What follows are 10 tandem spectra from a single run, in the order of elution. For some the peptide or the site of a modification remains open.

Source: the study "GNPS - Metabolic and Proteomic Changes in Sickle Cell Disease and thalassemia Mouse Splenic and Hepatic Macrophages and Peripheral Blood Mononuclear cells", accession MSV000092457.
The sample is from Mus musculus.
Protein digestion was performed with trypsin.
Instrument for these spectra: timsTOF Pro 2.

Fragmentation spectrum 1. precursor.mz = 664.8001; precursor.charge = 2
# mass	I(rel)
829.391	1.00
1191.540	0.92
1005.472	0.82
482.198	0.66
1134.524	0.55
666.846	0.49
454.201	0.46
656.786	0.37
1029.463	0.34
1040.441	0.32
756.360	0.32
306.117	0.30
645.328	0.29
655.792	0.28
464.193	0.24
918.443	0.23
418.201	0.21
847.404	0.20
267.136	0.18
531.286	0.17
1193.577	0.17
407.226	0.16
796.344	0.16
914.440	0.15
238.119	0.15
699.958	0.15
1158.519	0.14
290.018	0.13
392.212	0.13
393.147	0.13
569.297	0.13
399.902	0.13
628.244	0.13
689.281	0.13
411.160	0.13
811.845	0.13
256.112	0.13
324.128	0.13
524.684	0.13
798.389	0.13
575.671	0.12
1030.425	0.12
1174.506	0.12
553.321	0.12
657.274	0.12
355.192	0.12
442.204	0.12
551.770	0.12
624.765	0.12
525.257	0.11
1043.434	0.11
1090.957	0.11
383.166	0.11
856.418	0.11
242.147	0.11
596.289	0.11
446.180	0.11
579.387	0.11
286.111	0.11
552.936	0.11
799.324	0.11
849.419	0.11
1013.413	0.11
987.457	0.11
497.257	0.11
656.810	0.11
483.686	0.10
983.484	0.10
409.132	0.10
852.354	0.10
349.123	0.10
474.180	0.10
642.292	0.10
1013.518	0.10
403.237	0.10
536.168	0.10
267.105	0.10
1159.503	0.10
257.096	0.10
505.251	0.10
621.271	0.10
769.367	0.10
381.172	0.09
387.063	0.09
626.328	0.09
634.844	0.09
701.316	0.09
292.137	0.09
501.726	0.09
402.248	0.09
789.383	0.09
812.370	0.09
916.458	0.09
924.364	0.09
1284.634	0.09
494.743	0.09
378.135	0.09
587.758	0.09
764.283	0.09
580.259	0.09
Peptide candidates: unidentified

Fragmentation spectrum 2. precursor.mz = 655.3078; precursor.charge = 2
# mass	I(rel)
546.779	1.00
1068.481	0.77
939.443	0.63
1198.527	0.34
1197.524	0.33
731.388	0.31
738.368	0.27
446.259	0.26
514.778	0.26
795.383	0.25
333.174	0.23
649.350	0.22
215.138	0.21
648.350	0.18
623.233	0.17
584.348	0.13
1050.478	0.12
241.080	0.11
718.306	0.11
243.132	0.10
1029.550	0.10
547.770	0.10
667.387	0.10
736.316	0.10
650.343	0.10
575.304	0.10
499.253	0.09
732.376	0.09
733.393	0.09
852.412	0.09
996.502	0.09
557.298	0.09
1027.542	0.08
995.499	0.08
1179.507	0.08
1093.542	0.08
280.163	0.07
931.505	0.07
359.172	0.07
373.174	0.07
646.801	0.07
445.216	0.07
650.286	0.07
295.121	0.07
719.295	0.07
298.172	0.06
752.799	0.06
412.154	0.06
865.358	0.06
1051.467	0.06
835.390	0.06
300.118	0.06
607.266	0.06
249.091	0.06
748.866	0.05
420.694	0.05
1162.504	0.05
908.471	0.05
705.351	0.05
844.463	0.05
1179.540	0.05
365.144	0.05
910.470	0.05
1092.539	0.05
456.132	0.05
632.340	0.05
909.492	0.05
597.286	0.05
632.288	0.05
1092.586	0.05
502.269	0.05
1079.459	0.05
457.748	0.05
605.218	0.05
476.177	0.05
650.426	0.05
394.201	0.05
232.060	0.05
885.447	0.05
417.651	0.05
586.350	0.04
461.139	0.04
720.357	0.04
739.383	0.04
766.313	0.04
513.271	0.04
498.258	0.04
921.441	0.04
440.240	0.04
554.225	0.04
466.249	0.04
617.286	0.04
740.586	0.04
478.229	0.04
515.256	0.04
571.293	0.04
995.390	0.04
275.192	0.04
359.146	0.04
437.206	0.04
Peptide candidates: no reliable match
Seems to contain ions of: TDPSIM[Oxidation]GGM[Oxidation]IVR (2+), giving y6 (648.350); b7 (718.306); y7 (795.383); y8 (908.471); y9 (995.499)

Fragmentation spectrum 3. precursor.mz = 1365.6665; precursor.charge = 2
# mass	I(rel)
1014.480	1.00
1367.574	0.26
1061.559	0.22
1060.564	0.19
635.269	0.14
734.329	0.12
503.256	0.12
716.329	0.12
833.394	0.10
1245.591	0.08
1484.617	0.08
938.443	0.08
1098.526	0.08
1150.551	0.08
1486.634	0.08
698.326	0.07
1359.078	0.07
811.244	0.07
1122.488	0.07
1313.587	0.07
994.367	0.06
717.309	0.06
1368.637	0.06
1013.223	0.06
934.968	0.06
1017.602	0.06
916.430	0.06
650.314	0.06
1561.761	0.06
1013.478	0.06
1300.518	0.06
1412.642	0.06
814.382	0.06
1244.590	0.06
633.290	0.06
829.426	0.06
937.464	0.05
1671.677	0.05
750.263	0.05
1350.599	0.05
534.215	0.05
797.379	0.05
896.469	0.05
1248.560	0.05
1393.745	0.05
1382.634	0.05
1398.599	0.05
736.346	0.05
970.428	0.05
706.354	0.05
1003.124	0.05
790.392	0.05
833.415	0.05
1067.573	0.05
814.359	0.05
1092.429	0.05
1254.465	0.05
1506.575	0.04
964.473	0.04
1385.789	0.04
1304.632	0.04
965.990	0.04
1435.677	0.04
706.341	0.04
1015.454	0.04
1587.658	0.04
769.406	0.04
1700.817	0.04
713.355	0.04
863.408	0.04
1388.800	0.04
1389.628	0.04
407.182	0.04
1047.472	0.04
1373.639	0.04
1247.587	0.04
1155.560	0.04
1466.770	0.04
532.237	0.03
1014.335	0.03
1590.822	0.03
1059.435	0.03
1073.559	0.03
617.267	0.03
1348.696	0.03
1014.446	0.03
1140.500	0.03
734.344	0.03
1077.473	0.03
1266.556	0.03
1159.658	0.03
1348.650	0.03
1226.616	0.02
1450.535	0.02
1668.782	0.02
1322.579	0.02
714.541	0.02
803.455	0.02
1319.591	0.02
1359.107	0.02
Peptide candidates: no peptide assigned

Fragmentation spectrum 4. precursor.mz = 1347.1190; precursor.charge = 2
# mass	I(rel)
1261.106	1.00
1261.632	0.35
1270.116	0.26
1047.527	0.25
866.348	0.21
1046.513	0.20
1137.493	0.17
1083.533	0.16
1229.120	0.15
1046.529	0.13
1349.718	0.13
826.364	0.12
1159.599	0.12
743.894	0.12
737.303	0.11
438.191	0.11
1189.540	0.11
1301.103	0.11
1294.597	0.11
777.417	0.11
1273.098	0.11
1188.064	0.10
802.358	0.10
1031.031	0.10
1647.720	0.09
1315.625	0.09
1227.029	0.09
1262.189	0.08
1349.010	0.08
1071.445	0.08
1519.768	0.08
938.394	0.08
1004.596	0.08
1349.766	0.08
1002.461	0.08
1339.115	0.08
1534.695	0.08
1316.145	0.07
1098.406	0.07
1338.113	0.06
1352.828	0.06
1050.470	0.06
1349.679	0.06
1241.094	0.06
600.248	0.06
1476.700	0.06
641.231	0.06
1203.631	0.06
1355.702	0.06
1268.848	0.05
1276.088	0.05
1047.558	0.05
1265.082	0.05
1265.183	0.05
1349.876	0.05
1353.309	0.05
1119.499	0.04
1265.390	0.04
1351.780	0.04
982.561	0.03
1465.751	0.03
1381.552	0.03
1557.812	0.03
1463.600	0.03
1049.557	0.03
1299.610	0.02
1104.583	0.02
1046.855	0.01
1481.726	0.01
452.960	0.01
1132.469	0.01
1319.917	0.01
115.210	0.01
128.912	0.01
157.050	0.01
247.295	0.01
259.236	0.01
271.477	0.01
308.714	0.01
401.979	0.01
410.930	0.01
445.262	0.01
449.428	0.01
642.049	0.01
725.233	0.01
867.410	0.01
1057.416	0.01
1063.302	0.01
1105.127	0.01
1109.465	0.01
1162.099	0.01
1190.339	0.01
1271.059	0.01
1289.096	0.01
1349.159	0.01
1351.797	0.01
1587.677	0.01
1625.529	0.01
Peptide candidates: unassigned

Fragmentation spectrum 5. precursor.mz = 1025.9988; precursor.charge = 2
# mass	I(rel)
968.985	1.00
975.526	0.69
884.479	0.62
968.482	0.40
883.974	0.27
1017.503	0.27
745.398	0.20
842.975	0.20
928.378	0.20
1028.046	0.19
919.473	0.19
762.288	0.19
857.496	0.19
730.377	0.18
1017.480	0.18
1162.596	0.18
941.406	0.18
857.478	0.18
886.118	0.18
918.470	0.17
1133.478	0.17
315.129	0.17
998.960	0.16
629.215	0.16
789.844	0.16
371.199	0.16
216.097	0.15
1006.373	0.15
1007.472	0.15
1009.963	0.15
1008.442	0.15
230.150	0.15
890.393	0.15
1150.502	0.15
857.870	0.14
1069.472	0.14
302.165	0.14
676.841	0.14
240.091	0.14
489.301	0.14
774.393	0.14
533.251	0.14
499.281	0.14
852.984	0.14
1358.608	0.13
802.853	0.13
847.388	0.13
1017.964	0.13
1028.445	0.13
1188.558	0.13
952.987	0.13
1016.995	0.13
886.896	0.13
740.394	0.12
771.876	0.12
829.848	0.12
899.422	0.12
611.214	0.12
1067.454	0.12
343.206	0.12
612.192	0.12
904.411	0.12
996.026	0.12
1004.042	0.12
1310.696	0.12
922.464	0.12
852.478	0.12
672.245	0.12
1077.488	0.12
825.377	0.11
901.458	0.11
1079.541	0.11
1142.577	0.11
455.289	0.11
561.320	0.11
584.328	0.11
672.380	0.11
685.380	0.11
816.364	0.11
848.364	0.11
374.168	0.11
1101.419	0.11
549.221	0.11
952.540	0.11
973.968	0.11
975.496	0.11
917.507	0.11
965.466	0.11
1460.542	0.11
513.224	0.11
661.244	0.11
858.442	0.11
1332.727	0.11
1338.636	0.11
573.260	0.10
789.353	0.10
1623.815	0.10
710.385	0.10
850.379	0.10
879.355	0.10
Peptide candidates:
1. DPYQEEKWPQGFGQLTK | 0.40
Annotated peaks: y2-H2O (230.150); y4 (489.301); b6 (762.288); y13++ (774.393); b7 (890.393); y16++ (968.482); y9 (975.526); precursor-H2O++ (1016.995); precursor-NH3++ (1017.480); precursor-H2O++ isotope (1017.503); b11 (1358.608)

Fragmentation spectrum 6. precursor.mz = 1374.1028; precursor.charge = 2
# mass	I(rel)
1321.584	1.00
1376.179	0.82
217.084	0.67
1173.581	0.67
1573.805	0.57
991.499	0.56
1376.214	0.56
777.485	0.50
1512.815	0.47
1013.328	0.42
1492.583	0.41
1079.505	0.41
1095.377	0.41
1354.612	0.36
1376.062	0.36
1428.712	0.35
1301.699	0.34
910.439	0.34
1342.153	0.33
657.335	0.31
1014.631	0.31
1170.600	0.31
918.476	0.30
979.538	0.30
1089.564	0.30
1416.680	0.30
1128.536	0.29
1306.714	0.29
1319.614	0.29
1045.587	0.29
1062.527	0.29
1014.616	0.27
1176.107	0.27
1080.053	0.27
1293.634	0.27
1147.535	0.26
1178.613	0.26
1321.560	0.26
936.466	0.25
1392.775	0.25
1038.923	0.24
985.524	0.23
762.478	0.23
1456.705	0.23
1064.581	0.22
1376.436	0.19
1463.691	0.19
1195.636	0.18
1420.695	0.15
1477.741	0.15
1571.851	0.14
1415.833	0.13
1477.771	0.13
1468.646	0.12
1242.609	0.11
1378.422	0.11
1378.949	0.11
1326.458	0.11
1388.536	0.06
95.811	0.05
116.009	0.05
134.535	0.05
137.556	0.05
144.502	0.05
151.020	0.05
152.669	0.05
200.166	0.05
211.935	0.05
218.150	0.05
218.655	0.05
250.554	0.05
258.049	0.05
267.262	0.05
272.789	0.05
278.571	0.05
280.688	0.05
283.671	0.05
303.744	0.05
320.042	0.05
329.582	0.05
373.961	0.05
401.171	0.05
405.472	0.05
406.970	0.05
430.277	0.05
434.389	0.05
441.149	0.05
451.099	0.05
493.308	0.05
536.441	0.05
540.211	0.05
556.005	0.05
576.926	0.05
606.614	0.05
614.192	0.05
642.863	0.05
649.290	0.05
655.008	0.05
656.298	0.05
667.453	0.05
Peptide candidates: no reliable match

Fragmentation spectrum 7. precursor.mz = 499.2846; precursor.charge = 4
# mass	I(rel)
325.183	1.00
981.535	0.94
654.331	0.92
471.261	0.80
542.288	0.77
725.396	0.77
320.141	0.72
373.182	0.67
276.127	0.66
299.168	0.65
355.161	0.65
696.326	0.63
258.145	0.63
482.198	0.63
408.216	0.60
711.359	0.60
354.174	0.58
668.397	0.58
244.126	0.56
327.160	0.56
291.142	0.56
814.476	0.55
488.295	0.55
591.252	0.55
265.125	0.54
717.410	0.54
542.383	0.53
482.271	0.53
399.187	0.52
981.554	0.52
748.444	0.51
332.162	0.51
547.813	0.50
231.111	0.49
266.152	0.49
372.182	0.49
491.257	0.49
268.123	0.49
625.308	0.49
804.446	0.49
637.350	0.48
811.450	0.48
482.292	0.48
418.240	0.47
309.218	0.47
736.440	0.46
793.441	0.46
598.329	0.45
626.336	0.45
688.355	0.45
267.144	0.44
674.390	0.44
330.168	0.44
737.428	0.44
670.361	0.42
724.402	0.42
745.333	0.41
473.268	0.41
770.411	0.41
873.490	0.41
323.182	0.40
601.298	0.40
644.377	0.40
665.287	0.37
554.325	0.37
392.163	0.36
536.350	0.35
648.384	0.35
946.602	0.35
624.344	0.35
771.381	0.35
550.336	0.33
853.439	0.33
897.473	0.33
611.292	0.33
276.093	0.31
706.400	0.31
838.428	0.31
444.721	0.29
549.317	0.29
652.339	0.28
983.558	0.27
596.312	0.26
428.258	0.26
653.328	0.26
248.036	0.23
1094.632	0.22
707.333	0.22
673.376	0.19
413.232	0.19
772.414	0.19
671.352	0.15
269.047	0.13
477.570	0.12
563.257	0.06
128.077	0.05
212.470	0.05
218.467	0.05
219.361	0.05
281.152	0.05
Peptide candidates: no confident match

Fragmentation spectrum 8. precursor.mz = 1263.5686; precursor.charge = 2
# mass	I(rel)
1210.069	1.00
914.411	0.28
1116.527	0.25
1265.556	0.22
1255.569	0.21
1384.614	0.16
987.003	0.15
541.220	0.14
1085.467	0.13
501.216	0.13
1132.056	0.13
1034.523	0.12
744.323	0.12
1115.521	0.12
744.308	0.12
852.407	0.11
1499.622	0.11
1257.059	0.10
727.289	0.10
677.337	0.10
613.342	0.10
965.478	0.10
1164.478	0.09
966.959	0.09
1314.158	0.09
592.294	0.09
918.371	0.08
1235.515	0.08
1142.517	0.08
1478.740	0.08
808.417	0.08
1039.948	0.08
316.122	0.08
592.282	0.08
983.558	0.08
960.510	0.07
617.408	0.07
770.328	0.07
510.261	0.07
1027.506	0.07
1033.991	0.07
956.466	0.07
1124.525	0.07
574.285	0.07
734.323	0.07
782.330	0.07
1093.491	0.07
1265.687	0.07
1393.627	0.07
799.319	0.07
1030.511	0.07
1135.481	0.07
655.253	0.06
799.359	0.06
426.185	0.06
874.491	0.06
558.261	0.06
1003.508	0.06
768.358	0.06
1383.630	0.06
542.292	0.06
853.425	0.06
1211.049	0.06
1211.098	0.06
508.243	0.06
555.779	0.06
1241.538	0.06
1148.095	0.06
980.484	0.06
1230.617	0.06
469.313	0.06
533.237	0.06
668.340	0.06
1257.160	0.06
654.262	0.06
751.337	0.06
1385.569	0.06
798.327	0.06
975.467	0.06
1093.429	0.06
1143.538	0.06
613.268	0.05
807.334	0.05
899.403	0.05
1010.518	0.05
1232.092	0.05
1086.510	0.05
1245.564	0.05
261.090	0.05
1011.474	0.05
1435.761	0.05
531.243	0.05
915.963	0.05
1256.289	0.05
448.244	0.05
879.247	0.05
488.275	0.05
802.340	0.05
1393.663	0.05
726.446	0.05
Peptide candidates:
1. YKYPMVSSWEYGWHVGDFM[Oxidation]K | 0.60
Annotated peaks: y5 (613.268); b7-NH3 (852.407); b14-NH3++ (899.403); b8 (956.466); b9-H2O (1124.525); y10 (1255.569); y11 (1384.614)

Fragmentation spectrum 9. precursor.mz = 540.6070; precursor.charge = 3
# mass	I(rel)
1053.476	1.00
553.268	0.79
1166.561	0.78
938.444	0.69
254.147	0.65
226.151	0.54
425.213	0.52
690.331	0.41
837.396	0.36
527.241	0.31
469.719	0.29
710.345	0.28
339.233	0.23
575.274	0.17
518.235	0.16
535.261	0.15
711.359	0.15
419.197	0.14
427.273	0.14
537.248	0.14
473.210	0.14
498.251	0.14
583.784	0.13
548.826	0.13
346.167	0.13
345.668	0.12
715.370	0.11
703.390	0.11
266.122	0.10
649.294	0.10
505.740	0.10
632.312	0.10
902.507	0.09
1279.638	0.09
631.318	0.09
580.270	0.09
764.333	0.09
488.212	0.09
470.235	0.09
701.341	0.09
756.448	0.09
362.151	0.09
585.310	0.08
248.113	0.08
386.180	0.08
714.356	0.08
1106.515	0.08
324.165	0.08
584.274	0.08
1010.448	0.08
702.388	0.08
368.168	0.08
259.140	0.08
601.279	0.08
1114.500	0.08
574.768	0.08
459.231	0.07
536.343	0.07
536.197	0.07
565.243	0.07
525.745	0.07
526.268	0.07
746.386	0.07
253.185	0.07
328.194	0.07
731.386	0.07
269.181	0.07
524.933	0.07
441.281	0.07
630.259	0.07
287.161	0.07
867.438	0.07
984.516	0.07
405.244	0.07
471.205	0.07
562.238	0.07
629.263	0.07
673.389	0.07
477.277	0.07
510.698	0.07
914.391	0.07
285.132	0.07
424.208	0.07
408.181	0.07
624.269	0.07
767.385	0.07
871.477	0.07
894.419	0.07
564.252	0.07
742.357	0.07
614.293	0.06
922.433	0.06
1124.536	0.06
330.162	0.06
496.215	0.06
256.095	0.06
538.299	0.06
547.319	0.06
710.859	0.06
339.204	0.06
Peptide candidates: none found

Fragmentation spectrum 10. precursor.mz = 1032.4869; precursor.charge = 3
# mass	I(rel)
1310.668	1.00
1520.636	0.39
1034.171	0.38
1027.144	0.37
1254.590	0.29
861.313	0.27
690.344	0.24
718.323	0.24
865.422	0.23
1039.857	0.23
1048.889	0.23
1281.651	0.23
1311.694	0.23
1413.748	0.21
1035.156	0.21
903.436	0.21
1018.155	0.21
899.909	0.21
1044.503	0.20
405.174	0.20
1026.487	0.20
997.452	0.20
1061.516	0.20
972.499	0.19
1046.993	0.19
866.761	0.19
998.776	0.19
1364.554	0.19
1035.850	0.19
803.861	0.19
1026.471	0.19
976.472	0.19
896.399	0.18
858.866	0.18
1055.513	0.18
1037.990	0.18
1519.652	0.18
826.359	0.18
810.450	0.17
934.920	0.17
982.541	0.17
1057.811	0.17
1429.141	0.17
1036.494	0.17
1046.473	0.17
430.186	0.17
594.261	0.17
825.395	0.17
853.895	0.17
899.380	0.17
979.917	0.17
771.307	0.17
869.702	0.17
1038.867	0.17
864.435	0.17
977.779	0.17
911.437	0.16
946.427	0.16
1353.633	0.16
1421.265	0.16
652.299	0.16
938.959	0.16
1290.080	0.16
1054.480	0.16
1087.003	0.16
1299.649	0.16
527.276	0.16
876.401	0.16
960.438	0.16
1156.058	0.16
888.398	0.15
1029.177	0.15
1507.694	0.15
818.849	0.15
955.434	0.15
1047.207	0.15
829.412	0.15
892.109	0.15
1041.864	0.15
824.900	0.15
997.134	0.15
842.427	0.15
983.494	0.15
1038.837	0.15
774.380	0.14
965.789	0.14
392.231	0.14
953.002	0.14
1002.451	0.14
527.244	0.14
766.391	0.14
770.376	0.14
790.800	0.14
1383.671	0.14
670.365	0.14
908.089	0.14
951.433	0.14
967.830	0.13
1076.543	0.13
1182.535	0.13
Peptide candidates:
1. VKVDDLDGFAEGGMIDQETVNAEWETVK | 0.60
Annotated peaks: b15++ (774.380); b8-NH3 (825.395); b8 (842.427); b18-H2O++ (951.433); b18++ (960.438); y8 (976.472); b19-NH3++ (1002.451); precursor-H2O+++ (1026.487)